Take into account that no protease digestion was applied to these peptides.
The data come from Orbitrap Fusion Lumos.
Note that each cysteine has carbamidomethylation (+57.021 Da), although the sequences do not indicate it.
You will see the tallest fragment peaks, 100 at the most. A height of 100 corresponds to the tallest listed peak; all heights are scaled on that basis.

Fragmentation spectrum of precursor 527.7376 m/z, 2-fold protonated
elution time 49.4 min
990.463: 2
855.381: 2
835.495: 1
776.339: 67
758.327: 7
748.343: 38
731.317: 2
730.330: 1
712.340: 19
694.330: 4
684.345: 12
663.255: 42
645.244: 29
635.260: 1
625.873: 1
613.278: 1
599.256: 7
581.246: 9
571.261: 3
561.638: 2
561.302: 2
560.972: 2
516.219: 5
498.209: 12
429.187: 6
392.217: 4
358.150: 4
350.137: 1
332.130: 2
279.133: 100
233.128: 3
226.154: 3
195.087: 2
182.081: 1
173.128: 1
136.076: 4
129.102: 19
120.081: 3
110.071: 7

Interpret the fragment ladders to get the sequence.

For precursor m/z 527.7376 and charge 2+: neutral mass 1053.461 Da.

y fragments, read from the C-terminus, starting with one water and one proton (19.018):
y1 182.081: +163.063 = Y
y2 279.133: +97.052 = P
y3 392.217: +113.084 = L/I
Going from the last y ion to the whole peptide (MH+): 662.25 = an open gap

b series | from N-terminus | start H+ (1.007):
b2 195.087: +194.080 = possibly G + H (order not shown)
b3 358.150: +163.063 = Y
b4 429.187: +71.037 = A
b5 516.219: +87.032 = S
b6 663.255: +147.036 = M(+15.99)
b7 776.339: +113.084 = L/I
The whole peptide (MH+ - H2O) lies 260.12 above the last b ion, matching possibly L/I + M(+15.99), or P + Y (order not shown)

Combined: <194.080>YASM[+15.9949]LPY. These steps give only the mass of each gap. L stands for leucine or isoleucine, which have the same mass.

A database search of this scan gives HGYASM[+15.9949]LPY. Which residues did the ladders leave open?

HG accounts for the 194.080 gap (calc. 194.080).
Total: 1053.459 Da calculated, 1053.461 Da from the precursor.

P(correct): 99%
Assignments: immonium H = 110.071; immonium Y = 136.076; y1 = 182.081; b2 = 195.087; y2 = 279.133; b6++ = 332.130; b3 = 358.150; y3 = 392.217; b4 = 429.187; b5-H2O = 498.209; b5 = 516.219; b6-CH4SO = 599.256; a6 = 635.260; b6-H2O = 645.244; b6 = 663.255; b7-CH4SO = 712.340; a7 = 748.343; b7-H2O = 758.327; b7 = 776.339; b8-H2O = 855.381